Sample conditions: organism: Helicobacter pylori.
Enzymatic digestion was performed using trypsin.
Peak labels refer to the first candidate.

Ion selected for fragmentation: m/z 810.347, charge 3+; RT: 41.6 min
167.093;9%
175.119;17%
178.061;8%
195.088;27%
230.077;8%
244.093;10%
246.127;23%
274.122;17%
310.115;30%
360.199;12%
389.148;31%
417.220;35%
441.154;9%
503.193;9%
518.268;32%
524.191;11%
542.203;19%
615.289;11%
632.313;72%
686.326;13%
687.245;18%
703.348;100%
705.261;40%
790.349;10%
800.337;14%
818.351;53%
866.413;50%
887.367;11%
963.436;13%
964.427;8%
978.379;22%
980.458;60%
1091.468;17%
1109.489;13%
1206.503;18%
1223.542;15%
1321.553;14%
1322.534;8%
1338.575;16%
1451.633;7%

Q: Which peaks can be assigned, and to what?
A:
| m/z | ion |
|---|---|
| 175.119 | y1 |
| 360.199 | y3 |
| 417.220 | y4 |
| 518.268 | y5 |
| 632.313 | y6 |
| 703.348 | y7 |
| 866.413 | y8 |
| 980.458 | y9 |
| 1109.489 | y10 |
| 1223.542 | y11 |
| 1338.575 | y12 |
| 1451.633 | y13 |
| 195.088 | b2 |
| 310.115 | b3 |
| 441.154 | b4 |
| 542.203 | b5 |
| 705.261 | b6 |
| 818.351 | b7 |
| 978.379 | b8 |
| 1091.468 | b9 |
| 1206.503 | b10 |
| 615.289 | y6-17 |
| 686.326 | y7-17 |
| 963.436 | y9-17 |
| 1321.553 | y12-17 |
| 524.191 | b5-18 |
| 800.337 | b7-18 |
| 167.093 | a2 |
| 230.077 | DN internal |
| 244.093 | NE internal |
| 246.127 | IC(cam)-28 internal |
| 274.122 | IC(cam) internal |
| 389.148 | C(cam)LD internal |
| 503.193 | C(cam)LDN internal |

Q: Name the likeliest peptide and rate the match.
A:
1. GHDMTYIC(cam)LDNENYANTGGQR: very strong

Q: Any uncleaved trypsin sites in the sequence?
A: Missed cleavages: none.

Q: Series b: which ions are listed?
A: b2, b3, b4, b5, b6, b7, b8, b9 and b10.

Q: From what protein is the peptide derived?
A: PorB subunit of pyruvate:flavodoxin oxidoreductase (porB, O68224, Helicobacter pylori), residues 129 to 149; it is shared, with other genes numbering 16.

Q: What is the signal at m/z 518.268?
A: Ion y5 is the peak at m/z 518.268: the last 5 residues (TGGQR), charge 1+.